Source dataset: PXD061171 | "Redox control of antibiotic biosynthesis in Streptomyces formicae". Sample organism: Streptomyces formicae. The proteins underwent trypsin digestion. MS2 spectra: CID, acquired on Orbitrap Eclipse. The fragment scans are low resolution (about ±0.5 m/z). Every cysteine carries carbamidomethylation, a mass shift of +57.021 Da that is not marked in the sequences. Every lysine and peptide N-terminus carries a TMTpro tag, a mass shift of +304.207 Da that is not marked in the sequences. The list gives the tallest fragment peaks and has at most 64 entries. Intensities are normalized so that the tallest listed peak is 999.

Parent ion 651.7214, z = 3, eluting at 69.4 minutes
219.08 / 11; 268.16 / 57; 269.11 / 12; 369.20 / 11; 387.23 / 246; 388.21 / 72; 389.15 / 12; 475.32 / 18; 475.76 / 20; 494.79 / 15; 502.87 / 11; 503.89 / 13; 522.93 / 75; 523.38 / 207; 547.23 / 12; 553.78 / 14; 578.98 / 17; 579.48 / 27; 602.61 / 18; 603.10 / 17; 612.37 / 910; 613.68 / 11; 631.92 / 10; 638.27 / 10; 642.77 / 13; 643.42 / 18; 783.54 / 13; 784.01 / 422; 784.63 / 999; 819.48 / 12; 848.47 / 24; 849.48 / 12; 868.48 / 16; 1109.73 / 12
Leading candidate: DLTTITGQKPAVT (85%); alternatively something else (15%)
Modified residues: only the fixed ones | Elemental formula: C74[13C]14H151N17[15N]4O27 | Calculated mass: 1952.1439 Da | Intensity explained: 24% | Bonds covered: 3 of 12 | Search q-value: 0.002 | Source protein: Large ribosomal subunit protein uL5 (rplE, A0ABY3WDW5) | Location: 61-73 | Measured neutral mass: 1952.142 Da | Order not fixed by the main ion series: D1-I5, G7-K9, P10-T13
Ion assignments:
219.08 / 11 = ?; 268.16 / 57 = ?; 269.11 / 12 = ?; 369.20 / 11 = ?; 387.23 / 246 = y4; 388.21 / 72 = y4 13C; 389.15 / 12 = ?; 475.32 / 18 = ?; 475.76 / 20 = b6²⁺; 494.79 / 15 = ?; 502.87 / 11 = ?; 503.89 / 13 = ?; 522.93 / 75 = ?; 523.38 / 207 = ?; 547.23 / 12 = ?; 553.78 / 14 = ?; 578.98 / 17 = ?; 579.48 / 27 = ?; 602.61 / 18 = ?; 603.10 / 17 = ?; 612.37 / 910 = ?; 613.68 / 11 = ?; 631.92 / 10 = ?; 638.27 / 10 = ?; 642.77 / 13 = ?; 643.42 / 18 = ?; 783.54 / 13 = ?; 784.01 / 422 = b9²⁺; 784.63 / 999 = ?; 819.48 / 12 = ?; 848.47 / 24 = b5; 849.48 / 12 = b5 13C; 868.48 / 16 = ?; 1109.73 / 12 = ?